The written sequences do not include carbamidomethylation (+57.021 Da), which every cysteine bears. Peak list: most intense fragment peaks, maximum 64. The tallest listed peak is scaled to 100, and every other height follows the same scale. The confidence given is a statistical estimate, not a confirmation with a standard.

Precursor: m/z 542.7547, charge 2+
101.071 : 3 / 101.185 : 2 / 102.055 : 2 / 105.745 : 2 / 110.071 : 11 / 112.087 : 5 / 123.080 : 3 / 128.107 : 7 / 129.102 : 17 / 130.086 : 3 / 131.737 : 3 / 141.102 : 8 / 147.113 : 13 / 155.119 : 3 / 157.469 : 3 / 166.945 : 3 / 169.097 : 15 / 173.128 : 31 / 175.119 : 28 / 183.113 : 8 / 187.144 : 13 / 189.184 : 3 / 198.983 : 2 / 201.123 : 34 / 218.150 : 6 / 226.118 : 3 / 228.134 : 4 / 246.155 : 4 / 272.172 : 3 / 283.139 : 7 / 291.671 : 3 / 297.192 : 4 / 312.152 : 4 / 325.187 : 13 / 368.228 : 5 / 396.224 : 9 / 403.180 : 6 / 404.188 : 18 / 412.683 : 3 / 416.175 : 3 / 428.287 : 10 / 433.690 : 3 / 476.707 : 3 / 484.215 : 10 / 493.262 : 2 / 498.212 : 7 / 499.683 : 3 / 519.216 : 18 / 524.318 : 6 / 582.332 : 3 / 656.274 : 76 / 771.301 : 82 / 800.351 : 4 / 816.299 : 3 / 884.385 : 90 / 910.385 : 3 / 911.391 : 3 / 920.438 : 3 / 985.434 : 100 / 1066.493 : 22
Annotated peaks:
175.119 → y_1+ +R
404.188 → y_3+ +ND
519.216 → y_4+ +D
656.274 → y_5+ +H
771.301 → y_6+ +D
884.385 → y_7+ +L
985.434 → y_8+ +T
201.123 → b_2+ +VT
910.385 → b_8+
433.690 → y_7-H2O++
484.215 → y_8-H2O++
183.113 → b_2-H2O+
173.128 → a_2+
110.071 → Imm-H
112.087 → Imm-R-NH3
911.391 → b_8+ iso1
Sequence: VTLDHDNDR (99%)
Molecular formula: C43H69N15O18
Theoretical neutral mass: 1083.4945 Da
Bonds covered: 7 of 8
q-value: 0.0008
Measured neutral mass: 1083.495 Da
Stretches of unproven order: N7-D8

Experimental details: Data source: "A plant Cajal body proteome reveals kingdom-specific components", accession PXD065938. The sample under study is from Nicotiana benthamiana. Recorded for this sample: material: leaf nuclear fractions and isolated Cajal bodies; extract: fluorescence-activated sorted nuclei and particles, crosslink reversed; method: label-free, Orbitrap Exploris 480, top20 HCD; pooled peak list. Protease for the digest: trypsin. These are deconvoluted peaks, so an ion of higher charge, the precursor included, can appear at its 1+ m/z.